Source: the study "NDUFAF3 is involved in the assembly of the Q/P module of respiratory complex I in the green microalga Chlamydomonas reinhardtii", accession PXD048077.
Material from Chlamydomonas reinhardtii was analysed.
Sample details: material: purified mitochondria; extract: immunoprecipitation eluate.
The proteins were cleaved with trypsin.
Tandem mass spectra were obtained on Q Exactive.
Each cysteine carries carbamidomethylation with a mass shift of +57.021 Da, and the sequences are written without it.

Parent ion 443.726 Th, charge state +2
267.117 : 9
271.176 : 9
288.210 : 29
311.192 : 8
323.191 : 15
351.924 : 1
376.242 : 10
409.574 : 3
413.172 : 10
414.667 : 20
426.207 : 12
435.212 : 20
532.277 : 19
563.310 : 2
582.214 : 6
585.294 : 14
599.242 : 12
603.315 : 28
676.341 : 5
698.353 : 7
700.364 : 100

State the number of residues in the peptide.
The peptide is 7 residues long.

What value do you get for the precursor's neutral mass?
885.437 Da. Working: subtract the proton mass 1.00728 from the m/z, then multiply by 2.

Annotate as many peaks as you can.
532.277,y(4)
603.315,y(5) +A
700.364,y(6) +P
599.242,b(5)
271.176,y(2)-NH3
585.294,y(5)-H2O
435.212,precursor-NH3++

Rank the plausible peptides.
WPAEDIR (prob. 0.99)

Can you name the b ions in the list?
b5.

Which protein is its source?
methylmalonate-semialdehyde dehydrogenase (CoA acylating) (CHLRE_16g675650v5, A8J3L9), residues 513 to 519.

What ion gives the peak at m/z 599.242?
The peak at m/z 599.242 belongs to b(5), i.e. the first 5 residues (WPAED), charge 1+.